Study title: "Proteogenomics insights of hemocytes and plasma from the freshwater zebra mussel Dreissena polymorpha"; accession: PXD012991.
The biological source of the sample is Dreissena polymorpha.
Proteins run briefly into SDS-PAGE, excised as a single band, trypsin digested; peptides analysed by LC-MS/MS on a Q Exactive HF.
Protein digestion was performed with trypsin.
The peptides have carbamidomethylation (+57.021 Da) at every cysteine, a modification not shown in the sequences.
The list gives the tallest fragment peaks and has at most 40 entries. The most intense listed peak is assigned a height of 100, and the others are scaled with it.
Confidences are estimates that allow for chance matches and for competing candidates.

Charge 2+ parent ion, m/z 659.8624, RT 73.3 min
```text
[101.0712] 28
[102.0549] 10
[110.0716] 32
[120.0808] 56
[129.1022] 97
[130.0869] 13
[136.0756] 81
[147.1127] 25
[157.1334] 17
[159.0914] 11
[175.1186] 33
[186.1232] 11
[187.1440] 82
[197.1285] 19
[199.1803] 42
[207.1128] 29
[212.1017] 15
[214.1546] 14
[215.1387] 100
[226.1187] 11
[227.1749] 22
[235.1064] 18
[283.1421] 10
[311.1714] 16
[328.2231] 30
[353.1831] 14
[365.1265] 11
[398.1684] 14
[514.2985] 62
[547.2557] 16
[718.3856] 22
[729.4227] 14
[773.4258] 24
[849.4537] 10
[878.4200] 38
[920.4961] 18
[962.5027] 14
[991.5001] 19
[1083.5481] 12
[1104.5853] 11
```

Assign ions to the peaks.
147.1127 is y1, 514.2985 is y5, 718.3856 is y7, 878.4200 is y8, 991.5001 is y9, 1104.5853 is y10, 215.1387 is b2, 328.2231 is b3, 129.1022 is y1-18, 130.0869 is y1-17, 186.1232 is y2-18, 197.1285 is b2-18, 187.1440 is a2, 199.1803 is internal LL-28, 212.1017 is internal PN, 227.1749 is internal LL, 311.1714 is internal PNV, 365.1265 is internal CGF, 120.0808 is F immonium

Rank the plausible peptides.
- TLLICGFPNVGK (confident)

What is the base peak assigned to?
m/z 215.1387 corresponds to b2, i.e. the first 2 residues (TL), charge 1+.

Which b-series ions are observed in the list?
b2 and b3.

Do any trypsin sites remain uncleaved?
It has none.